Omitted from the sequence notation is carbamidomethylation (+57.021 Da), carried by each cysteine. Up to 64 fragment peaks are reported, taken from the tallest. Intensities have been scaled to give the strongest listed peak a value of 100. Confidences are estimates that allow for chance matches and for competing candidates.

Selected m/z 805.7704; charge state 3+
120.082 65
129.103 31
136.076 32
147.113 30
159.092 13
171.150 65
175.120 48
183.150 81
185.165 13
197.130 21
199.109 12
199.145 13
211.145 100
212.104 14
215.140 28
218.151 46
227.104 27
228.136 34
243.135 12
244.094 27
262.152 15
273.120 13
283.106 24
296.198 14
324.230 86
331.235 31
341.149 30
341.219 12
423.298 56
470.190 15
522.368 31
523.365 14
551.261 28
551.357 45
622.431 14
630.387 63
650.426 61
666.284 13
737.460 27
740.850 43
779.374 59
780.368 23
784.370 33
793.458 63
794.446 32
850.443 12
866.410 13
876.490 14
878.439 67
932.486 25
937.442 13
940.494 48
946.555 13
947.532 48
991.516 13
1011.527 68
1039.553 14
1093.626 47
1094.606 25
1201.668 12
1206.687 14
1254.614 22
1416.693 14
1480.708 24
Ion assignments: 324.23 int. PIL, 1011.53 y9, 171.15 a2, 630.39 y6, 793.46 y7, 423.30 int. VPIL, 940.49 y8, 218.15 y2, 551.36 int. PILVGA, 740.85 y13^2, 228.14 int. VGA, 784.37 y14^2, 136.08 imm Y, 522.37 b5, 331.24 y3, 129.10 y1-H2O, 147.11 y1, 341.15 int. PEN, 1480.71 y13, 1254.61 y11, 470.19 int. PENE, 296.20 b3, 876.49 y8-CH4SO, 199.15 b2, 341.22 int. LVGA
Candidates: {"VVPILVGAVSPENEAM(ox)YGELLAK": "99%"}
Mods: oxidation on M16
Molecular formula: C109H179N25O34S
Precursor error: +5.2 ppm
Observed mass: 2414.289 Da
Stretches of unproven order: V6-V9, P11-E12, N13-E14, G18-L20

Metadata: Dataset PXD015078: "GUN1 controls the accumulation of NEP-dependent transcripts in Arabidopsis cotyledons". Origin (species): Arabidopsis thaliana. Protease used: trypsin. The instrument used was Q Exactive.